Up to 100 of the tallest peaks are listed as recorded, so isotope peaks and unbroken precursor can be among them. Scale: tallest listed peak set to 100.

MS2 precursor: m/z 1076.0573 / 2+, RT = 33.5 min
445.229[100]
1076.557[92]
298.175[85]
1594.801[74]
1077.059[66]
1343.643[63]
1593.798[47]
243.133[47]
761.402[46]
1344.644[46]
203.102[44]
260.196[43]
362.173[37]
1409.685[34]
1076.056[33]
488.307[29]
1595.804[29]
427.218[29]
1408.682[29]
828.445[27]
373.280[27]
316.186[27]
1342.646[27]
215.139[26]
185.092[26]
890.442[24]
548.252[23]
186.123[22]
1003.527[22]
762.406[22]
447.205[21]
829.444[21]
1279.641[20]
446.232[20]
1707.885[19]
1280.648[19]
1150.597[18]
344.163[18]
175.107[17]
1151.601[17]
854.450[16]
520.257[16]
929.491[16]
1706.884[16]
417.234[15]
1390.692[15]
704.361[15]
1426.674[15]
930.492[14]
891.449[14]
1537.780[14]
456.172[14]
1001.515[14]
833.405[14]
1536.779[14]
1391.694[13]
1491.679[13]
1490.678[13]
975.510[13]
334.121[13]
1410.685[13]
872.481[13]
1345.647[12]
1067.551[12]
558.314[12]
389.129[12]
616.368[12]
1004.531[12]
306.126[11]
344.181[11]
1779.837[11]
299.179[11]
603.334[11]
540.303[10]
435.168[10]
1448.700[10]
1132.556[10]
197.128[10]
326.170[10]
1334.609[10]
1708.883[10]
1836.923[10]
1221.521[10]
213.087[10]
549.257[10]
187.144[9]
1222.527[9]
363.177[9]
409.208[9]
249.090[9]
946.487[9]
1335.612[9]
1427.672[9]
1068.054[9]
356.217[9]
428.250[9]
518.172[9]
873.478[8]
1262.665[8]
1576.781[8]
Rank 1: TTIEIGKEEFLEGTDDLLK, very strong
Chemical formula: C95H155N21O35
Calculated mass: 2150.0994 Da
Precursor mass error: +0.3 ppm
Share of listed intensity explained: 59%
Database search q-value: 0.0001
Source protein: Trigger factor (tig, B5Y8Q5)
Organism: Coprothermobacter proteolyticus
Fragment assignments: 175.107 is a2; 185.092 is b2-H2O; 186.123 is internal GK; 187.144 is internal TI-CO; 197.128 is internal TI-H2O; 203.102 is b2; 215.139 is internal TI; 243.133 is internal IE; 260.196 is y2; 298.175 is b3-H2O; 299.179 is b3-H2O 13C; 316.186 is b3; 326.170 is internal TIE-H2O; 344.181 is internal TIE; 356.217 is internal IEI; 373.280 is y3; 389.129 is internal GTDD; 417.234 is a4; 427.218 is b4-H2O; 428.250 is internal EIGK; 445.229 is b4; 446.232 is b4 13C; 488.307 is y4; 540.303 is b5-H2O; 558.314 is b5; 603.334 is y5; 761.402 is y7; 762.406 is y7 13C; 890.442 is y8; 891.449 is y8 13C; 1001.515 is b9; 1003.527 is y9; 1004.531 is y9 13C; 1067.551 is precursor-NH3++; 1068.054 is precursor-NH3++ 13C; 1076.056 is precursor++; 1150.597 is y10; 1151.601 is y10 13C; 1279.641 is y11; 1280.648 is y11 13C; 1408.682 is y12; 1409.685 is y12 13C; 1410.685 is y12 13C2; 1536.779 is y13; 1537.780 is y13 13C; 1576.781 is y14-NH3; 1593.798 is y14; 1594.801 is y14 13C; 1595.804 is y14 13C2; 1706.884 is y15; 1707.885 is y15 13C; 1708.883 is y15 13C2

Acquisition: Conditions of this sample: organism: SEM1b microbial consortium (Ruminiclostridium thermocellum, Coprothermobacter proteolyticus, Methanothermobacter thermautotrophicus and others); material: cells from culture; medium: spruce cellulose medium; time: 18 h. Enzymatic digestion was performed using trypsin. Spectra were recorded on Q Exactive using HCD fragmentation.